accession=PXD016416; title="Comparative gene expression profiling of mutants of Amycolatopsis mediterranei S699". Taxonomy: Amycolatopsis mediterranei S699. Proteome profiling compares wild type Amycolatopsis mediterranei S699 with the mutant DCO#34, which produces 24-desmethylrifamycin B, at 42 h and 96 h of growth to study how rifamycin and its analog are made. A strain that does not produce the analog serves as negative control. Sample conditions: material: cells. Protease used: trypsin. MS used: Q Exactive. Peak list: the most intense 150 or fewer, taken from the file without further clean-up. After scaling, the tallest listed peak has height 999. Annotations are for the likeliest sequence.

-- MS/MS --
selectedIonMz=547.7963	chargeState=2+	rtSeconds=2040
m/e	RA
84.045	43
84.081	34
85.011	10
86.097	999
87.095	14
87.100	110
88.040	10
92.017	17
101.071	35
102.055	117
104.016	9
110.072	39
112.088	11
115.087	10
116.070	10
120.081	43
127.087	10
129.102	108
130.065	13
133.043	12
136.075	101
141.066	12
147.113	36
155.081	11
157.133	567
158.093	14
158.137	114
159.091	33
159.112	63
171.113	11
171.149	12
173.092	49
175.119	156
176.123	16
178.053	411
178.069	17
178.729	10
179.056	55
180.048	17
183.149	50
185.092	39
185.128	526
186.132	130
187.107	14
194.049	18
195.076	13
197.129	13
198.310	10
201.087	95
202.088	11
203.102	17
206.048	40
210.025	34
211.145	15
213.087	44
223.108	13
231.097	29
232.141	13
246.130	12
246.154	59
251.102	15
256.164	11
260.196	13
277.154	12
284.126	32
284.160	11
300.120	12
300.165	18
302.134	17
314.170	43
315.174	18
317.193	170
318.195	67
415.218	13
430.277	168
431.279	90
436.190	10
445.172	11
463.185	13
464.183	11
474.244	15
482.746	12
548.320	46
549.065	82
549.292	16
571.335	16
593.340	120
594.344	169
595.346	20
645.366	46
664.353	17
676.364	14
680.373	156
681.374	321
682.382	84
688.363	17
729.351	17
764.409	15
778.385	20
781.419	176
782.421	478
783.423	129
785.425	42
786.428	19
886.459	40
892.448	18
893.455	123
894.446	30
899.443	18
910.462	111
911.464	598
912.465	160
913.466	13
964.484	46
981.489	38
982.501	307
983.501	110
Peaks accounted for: y1 +R (175.119) | y2 +A (246.154) | y3 +A (317.193) | y4 +L (430.277) | y5 +Y (593.340) | y6 +S (680.373) | y7 +T (781.419) | y8 +E (910.462) | y9 +A (981.489) | b2 +LA (185.128) | b3 +E (314.170) | b4 +T (415.218) | y1-NH3 (158.093) | y3-NH3 (300.165) | y8-H2O (892.448) | a2 (157.133) | internal-AE-CO (173.092) | internal-AE (201.087) | internal-ET-CO (203.102) | internal-ET-H2O (213.087) | internal-SY-CO (223.108) | internal-ET (231.097) | internal-SY (251.102) | internal-LAA (256.164) | internal-YL (277.154) | internal-AET-H2O (284.126) | internal-AET (302.134) | Imm-E-H2O (84.045) | Imm-L/I (86.097) | Imm-E (102.055) | Imm-R-NH3 (112.088) | Imm-Y (136.075) | Imm-L/I 13C (87.100) | a2 13C (158.137) | y1 13C (176.123) | b2 13C (186.132) | internal-AE 13C (202.088) | b3 13C (315.174) | y3 13C (318.195) | y4 13C (431.279)
Sequence: LAETSYLAAR
How sure: very strong
Mods: none; Chemical formula: C48H79N13O16; Calculated mass: 1093.5768 Da; Precursor error: +1.2 ppm; Bond coverage: 9 of 9; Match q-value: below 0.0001; Stretches of unproven order: none